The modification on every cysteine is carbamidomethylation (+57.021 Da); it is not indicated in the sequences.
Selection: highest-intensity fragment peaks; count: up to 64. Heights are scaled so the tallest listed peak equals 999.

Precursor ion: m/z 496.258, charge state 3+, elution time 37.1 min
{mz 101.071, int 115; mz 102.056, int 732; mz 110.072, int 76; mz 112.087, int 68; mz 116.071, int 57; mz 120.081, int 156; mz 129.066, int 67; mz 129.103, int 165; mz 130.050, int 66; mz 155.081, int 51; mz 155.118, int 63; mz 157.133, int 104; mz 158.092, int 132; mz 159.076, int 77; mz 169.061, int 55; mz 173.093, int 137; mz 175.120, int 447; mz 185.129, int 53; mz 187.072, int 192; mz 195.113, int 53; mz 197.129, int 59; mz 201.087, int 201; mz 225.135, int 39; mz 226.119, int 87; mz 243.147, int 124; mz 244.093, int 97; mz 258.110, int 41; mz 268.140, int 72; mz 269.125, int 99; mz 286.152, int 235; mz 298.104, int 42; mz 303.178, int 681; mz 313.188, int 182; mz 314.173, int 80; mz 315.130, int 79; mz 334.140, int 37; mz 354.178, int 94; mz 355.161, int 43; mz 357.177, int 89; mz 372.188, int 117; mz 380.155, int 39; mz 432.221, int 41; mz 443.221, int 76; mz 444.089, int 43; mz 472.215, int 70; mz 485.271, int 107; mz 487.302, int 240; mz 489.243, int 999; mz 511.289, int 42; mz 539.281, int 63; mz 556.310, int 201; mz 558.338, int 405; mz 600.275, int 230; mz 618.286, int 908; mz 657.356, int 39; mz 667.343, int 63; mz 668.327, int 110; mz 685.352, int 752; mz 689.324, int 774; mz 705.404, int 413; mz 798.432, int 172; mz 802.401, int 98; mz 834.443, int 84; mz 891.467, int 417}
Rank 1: KNELAELAEGEQR [99%]
Calculated monoisotopic mass: 1485.7423 Da | Share of listed intensity explained: 74% | Stretches of unproven order: K1-N2
Peak identities: {"imm. Q": 101.071, "imm. E": 102.056, "imm. R-NH3": 112.087, "int. LA-CO": 157.133, "y1-NH3": 158.092, "int. EG-CO": 159.076, "int. EG-H2O": 169.061, "int. AE-CO": 173.093, "y1": 175.120, "int. LA": 185.129, "int. EG": 187.072, "int. AE": 201.087, "b2-H2O": 225.135, "b2-NH3": 226.119, "b2": 243.147, "int. NE": 244.093, "int. EQ": 258.110, "y2-NH3": 286.152, "y2": 303.178, "int. ELA": 314.173, "int. GEQ": 315.130, "b3-H2O": 354.178, "b3-NH3": 355.161, "int. NEL": 357.177, "b3": 372.188, "y3": 432.221, "y4-NH3": 472.215, "b4": 485.271, "y4": 489.243, "b5-NH3": 539.281, "b5": 556.310, "y5-H2O": 600.275, "y5": 618.286, "a6": 657.356, "b6-H2O": 667.343, "b6-NH3": 668.327, "b6": 685.352, "y6": 689.324, "b7": 798.432, "y7": 802.401}
Further peaks fit a co-eluting peptide: VGEFAAQIR, charge 2, m/z 495.77; its peaks: y4 487.302, y5 558.338, y6 705.404, y7 834.443, y8 891.467

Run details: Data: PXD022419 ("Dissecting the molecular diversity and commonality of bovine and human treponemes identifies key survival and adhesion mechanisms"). Recorded for this sample: material: cell pellet. Digested with trypsin. Which instrument? Q Exactive.